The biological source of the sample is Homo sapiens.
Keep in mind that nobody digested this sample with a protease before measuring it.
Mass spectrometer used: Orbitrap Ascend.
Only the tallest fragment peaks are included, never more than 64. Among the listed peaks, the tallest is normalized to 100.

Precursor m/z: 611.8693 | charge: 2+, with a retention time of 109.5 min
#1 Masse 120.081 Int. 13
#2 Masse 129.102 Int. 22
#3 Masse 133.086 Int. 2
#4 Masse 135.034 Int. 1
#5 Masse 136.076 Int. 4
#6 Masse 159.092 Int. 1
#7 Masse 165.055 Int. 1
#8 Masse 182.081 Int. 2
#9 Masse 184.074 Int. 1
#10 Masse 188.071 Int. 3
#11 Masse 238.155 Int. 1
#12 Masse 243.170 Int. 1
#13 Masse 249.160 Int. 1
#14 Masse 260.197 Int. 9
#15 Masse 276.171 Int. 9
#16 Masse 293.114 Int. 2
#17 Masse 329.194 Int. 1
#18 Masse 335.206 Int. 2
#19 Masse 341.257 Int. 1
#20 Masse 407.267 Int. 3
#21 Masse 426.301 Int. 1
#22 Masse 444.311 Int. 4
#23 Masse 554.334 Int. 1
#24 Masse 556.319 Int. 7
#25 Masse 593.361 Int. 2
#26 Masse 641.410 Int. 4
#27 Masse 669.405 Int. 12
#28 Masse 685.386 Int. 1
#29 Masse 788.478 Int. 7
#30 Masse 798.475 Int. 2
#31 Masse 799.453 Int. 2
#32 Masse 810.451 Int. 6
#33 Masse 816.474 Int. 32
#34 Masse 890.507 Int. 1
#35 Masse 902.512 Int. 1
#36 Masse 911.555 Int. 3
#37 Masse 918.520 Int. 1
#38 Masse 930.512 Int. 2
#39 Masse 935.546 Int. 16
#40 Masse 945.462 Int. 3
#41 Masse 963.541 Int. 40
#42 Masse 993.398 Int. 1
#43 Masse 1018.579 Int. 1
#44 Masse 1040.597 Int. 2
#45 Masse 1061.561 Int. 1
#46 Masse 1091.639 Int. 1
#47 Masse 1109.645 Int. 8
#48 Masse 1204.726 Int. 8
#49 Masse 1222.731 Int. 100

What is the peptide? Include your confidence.
RTALNLFFKL, secure

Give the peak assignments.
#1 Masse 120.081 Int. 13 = Imm-F
#2 Masse 129.102 Int. 22 = unassigned
#3 Masse 133.086 Int. 2 = unassigned
#4 Masse 135.034 Int. 1 = unassigned
#5 Masse 136.076 Int. 4 = unassigned
#6 Masse 159.092 Int. 1 = unassigned
#7 Masse 165.055 Int. 1 = unassigned
#8 Masse 182.081 Int. 2 = unassigned
#9 Masse 184.074 Int. 1 = unassigned
#10 Masse 188.071 Int. 3 = unassigned
#11 Masse 238.155 Int. 1 = unassigned
#12 Masse 243.170 Int. 1 = y2-NH3
#13 Masse 249.160 Int. 1 = unassigned
#14 Masse 260.197 Int. 9 = y2
#15 Masse 276.171 Int. 9 = unassigned
#16 Masse 293.114 Int. 2 = unassigned
#17 Masse 329.194 Int. 1 = b3
#18 Masse 335.206 Int. 2 = b6^2+
#19 Masse 341.257 Int. 1 = unassigned
#20 Masse 407.267 Int. 3 = y3
#21 Masse 426.301 Int. 1 = unassigned
#22 Masse 444.311 Int. 4 = unassigned
#23 Masse 554.334 Int. 1 = y4
#24 Masse 556.319 Int. 7 = b5
#25 Masse 593.361 Int. 2 = unassigned
#26 Masse 641.410 Int. 4 = a6
#27 Masse 669.405 Int. 12 = b6
#28 Masse 685.386 Int. 1 = unassigned
#29 Masse 788.478 Int. 7 = a7
#30 Masse 798.475 Int. 2 = unassigned
#31 Masse 799.453 Int. 2 = b7-NH3
#32 Masse 810.451 Int. 6 = unassigned
#33 Masse 816.474 Int. 32 = b7
#34 Masse 890.507 Int. 1 = unassigned
#35 Masse 902.512 Int. 1 = unassigned
#36 Masse 911.555 Int. 3 = unassigned
#37 Masse 918.520 Int. 1 = unassigned
#38 Masse 930.512 Int. 2 = unassigned
#39 Masse 935.546 Int. 16 = a8
#40 Masse 945.462 Int. 3 = unassigned
#41 Masse 963.541 Int. 40 = b8
#42 Masse 993.398 Int. 1 = unassigned
#43 Masse 1018.579 Int. 1 = unassigned
#44 Masse 1040.597 Int. 2 = unassigned
#45 Masse 1061.561 Int. 1 = unassigned
#46 Masse 1091.639 Int. 1 = b9
#47 Masse 1109.645 Int. 8 = unassigned
#48 Masse 1204.726 Int. 8 = unassigned
#49 Masse 1222.731 Int. 100 = p